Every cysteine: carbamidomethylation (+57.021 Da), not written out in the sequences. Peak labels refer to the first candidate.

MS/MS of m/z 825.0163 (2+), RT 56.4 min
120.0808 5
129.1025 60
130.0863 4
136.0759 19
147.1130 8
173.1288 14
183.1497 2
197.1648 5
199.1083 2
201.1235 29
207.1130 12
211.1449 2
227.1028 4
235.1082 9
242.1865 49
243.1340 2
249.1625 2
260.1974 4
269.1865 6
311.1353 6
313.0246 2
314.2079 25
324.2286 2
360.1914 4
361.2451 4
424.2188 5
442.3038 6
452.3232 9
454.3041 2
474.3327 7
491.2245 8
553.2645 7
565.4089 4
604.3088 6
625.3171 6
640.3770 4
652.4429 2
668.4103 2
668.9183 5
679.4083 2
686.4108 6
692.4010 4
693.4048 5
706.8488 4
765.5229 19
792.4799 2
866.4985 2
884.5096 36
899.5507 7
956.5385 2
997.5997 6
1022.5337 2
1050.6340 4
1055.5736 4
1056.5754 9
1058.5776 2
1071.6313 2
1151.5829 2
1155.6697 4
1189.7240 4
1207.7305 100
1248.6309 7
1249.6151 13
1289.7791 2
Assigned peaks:
147.1130 y1+
260.1974 y2+
361.2451 y3+
474.3327 y4+
686.4108 y6+
884.5096 y8+
997.5997 y9+
1207.7305 y11+
668.4103 y12++
201.1235 b2+
314.2079 b3+
442.3038 b4+
652.4429 b6+
765.5229 b7+
129.1025 y1-H2O+
130.0863 y1-NH3+
242.1865 y2-H2O+
866.4985 y8-H2O+
1189.7240 y11-H2O+
173.1288 a2+
183.1497 int PL-CO
199.1083 int PT
211.1449 int PL
324.2286 int PLL
452.3232 int ILKP
625.3171 int PTPDLT
Leading candidate: SILKPLLPTPDLTLK (confidence 0.99)
Mods: none
Chemical formula: C78H137N17O21
Precursor error: +0.3 ppm
Intensity explained: 68%
Source protein: Protein FAM117B (FAM117B, Q6P1L5)
Residues the ladder does not order: S1-I2, P5-L6, P8-T9, P10-D11

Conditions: Species sampled: Homo sapiens. The fragments were produced by HCD.